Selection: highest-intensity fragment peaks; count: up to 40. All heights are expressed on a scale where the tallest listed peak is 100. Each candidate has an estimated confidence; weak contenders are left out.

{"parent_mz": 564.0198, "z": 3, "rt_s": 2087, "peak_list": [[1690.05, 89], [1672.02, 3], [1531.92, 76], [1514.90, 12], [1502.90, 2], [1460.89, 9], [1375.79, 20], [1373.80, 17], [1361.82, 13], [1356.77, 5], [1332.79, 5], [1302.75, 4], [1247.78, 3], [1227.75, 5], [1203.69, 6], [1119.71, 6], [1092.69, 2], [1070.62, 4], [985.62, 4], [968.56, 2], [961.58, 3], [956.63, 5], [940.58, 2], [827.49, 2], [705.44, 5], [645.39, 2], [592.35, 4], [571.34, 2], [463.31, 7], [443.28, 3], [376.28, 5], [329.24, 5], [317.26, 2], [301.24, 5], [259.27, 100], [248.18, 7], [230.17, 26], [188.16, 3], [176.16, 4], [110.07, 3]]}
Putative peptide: [TMT6plex]-VNQGK[TMT6plex]LESK[TMT6plex] (90%)
Molecular formula: C66[13C]12H135N16[15N]3O21 | Share of listed intensity explained: 37% | Taxon: Bacillus subtilis | Neutral mass: 1689.038 Da | Order not shown by the fragments: G4-K5
Fragment assignments:
- 376.28: y1 +K[TMT6plex]
- 463.31: y2 +S
- 592.35: y3 +E
- 705.44: y4 +L
- 1119.71: y6 +GK[TMT6plex]
- 1247.78: y7 +Q
- 1361.82: y8 +N
- 329.24: b1 +[TMT6plex]-V
- 443.28: b2 +N
- 571.34: b3 +Q
- 985.62: b5 +GK[TMT6plex]
- 1227.75: b7 +LE
- 301.24: a1
- 1690.05: prec
- 230.17: whole tag

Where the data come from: The specimen is from Bacillus subtilis PY79. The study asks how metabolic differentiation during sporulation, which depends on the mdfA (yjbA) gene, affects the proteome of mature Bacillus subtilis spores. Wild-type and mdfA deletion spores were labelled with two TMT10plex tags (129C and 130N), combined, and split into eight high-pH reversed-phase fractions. The sample: strain: PY79; material: mature spores; extract: high pH reversed-phase peptide fraction; fraction: 6. The protein sample was treated with trypsin for digestion. Spectra from Orbitrap Fusion.